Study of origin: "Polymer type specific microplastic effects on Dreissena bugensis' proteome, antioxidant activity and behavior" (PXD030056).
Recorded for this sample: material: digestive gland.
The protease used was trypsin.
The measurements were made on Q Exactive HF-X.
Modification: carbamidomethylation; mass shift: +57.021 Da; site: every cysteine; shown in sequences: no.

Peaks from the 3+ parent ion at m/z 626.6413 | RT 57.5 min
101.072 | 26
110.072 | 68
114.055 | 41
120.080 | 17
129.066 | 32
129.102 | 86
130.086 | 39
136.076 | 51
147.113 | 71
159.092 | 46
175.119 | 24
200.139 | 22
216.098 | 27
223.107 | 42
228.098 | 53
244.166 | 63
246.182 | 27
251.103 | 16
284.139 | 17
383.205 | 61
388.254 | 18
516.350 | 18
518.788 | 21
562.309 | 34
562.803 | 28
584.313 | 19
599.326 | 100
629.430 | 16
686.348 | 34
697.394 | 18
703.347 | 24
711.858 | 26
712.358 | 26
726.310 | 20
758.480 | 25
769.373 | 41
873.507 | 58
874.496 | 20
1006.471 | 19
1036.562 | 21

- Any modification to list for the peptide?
  Yes (acetylation on the N-terminus).

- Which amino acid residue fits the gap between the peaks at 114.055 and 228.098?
  Measured gap 114.043 versus residue mass 114.043: a match to asparagine (N).

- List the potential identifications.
  [Acetyl]-ANLDQRDPNDLNSHVK (confident, 99%)

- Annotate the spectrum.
  147.113 [y1], 246.182 [y2], 584.313 [y5], 697.394 [y6], 711.858 [y12++], 769.373 [y13++], 114.055 [b1], 228.098 [b2], 129.102 [y1-H2O], 130.086 [y1-NH3], 703.347 [y12-NH3++], 101.072 [Imm-Q], 110.072 [Imm-H], 712.358 [y12++ 13C]